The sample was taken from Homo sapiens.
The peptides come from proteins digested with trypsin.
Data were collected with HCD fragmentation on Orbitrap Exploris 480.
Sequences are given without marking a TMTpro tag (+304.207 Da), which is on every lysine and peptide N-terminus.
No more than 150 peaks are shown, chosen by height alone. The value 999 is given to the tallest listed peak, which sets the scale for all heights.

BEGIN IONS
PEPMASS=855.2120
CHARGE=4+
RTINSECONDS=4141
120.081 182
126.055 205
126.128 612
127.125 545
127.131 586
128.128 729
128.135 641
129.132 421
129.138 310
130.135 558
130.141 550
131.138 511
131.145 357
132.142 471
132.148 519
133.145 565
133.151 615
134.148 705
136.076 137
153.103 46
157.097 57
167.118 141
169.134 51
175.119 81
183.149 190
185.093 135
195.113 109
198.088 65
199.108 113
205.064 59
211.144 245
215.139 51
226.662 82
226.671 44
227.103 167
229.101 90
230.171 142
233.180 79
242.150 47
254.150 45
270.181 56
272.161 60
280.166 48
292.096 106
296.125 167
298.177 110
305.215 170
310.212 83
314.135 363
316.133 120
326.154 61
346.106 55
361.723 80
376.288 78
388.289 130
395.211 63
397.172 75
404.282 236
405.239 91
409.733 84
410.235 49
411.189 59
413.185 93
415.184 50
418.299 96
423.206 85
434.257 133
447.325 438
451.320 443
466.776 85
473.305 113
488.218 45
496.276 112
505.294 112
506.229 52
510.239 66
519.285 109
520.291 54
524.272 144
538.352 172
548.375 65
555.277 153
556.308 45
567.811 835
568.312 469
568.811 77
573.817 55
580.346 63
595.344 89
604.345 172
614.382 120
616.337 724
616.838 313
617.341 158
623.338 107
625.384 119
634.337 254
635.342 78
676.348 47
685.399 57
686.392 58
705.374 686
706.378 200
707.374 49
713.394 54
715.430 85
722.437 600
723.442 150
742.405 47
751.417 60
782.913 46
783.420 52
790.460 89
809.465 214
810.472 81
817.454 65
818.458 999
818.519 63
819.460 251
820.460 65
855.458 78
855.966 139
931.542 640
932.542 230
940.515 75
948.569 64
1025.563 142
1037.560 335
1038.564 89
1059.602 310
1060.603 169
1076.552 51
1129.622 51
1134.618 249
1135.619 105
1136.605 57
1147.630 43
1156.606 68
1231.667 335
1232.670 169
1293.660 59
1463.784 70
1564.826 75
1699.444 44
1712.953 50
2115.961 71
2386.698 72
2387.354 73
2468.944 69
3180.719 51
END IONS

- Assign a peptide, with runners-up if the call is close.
  EAEALLQSM(+15.99)GLTPESPIVPPPMSPSSK (99%)

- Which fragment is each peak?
  126.128  reporter
127.125  reporter
127.131  reporter
128.128  reporter
128.135  reporter
129.132  reporter
129.138  reporter
130.135  reporter
130.141  reporter
131.138  reporter
131.145  reporter
132.142  reporter
132.148  reporter
133.145  reporter
133.151  reporter
134.148  reporter
157.097  int SP-CO
167.118  int PP-CO
183.149  int PI-CO
185.093  int SP
195.113  int PP
199.108  int TP
205.064  int M(+15.99)G
211.144  int PI
215.139  int LT
227.103  int PE
229.101  int PM
242.150  int LQ
254.150  int GLT-H2O
272.161  int GLT
280.166  int SPI-H2O
292.096  int SM(+15.99)G
296.125  int PES-H2O
298.177  int SPI
305.215  whole tag
310.212  int PIV
314.135  int PES
316.133  int PMS
326.154  int PPM
361.723  y4(2+)
405.239  y5(2+)
411.189  int PESP
413.185  int PPMS
415.184  int TPES
423.206  int PPPM
434.257  b1
451.320  y1
505.294  b2
510.239  int PPPMS
519.285  y7(2+)
524.272  int PESPI
538.352  y2
567.811  y8(2+)
568.312  y8(2+) iso1
568.811  y8(2+) iso2
616.337  y9(2+)
616.838  y9(2+) iso1
617.341  y9(2+) iso2
623.338  int PESPIV
625.384  y3
634.337  b3
635.342  b3 iso1
705.374  b4
706.378  b4 iso1
722.437  y4
723.442  y4 iso1
790.460  a5
809.465  y5
810.472  y5 iso1
818.458  b5
819.460  b5 iso1
820.460  b5 iso2
931.542  b6
932.542  b6 iso1
940.515  y6
1025.563  y17-H2O(2+)
1037.560  y7
1038.564  y7 iso1
1059.602  b7
1060.603  b7 iso1
1134.618  y8
1135.619  y8 iso1
1136.605  y19(2+)
1231.667  y9
1232.670  y9 iso1
1293.660  b9
1463.784  b11
1564.826  b12

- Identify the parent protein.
  Isoform 2B of Cytoplasmic dynein 1 intermediate chain 2 (DYNC1I2, Q13409-2), residues 59 to 85.

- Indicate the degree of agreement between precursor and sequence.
  A theoretical m/z of 855.2090 puts the error at +3.5 ppm.

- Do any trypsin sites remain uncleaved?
  No, none.

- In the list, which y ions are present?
  y1, y2, y3, y4, y5, y6, y7, y8, y9 and y19.